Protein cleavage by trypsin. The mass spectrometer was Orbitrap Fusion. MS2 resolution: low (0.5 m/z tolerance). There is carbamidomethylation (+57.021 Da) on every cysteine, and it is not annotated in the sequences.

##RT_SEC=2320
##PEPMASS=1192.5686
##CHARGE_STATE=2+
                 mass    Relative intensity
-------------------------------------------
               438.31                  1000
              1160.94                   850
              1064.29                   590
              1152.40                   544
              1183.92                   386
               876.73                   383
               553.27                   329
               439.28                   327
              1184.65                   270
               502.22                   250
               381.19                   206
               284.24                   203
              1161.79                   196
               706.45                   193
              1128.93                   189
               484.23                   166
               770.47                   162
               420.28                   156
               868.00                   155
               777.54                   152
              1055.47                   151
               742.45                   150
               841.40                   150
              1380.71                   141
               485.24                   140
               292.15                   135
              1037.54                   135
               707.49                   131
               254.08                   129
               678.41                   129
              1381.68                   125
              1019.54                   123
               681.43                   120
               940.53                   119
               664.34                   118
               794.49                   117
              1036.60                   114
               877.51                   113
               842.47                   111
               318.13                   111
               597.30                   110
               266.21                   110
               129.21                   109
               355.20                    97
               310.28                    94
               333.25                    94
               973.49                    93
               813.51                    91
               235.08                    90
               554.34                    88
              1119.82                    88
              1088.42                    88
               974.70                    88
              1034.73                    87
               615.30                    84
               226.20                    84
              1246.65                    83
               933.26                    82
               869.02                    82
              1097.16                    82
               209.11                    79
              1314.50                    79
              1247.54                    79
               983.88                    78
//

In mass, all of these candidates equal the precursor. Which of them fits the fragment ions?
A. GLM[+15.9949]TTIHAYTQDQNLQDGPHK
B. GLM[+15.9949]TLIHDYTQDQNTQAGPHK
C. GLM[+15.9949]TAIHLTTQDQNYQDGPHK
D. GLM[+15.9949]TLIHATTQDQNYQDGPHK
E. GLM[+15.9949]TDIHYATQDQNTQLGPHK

GLM[+15.9949]TTIHAYTQDQNLQDGPHK, listed as A. b and y ions that find a matching peak: 16 for A, 8 for B, 12 for C, 12 for D and 10 for E.

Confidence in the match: 0.99
Assigned peaks: y1-H2O = 129.21; y2-H2O = 266.21; y2 = 284.24; b3 = 318.13; y3 = 381.19; y4-H2O = 420.28; y4 = 438.31; y4 M+1 = 439.28; b5-H2O = 502.22; y5 = 553.27; y5 M+1 = 554.34; b6-H2O = 615.30; y6-NH3 = 664.34; y6 = 681.43; a7 = 742.45; b7 = 770.47; y7-NH3 = 777.54; y7 = 794.49; a8 = 813.51; b8 = 841.40; y15^2 = 876.73; y16^2 = 933.26; y17^2 = 983.88; y9-NH3 = 1019.54; y9 = 1036.60; precursor-H2O^2 = 1183.92; y12 = 1380.71; y12 M+1 = 1381.68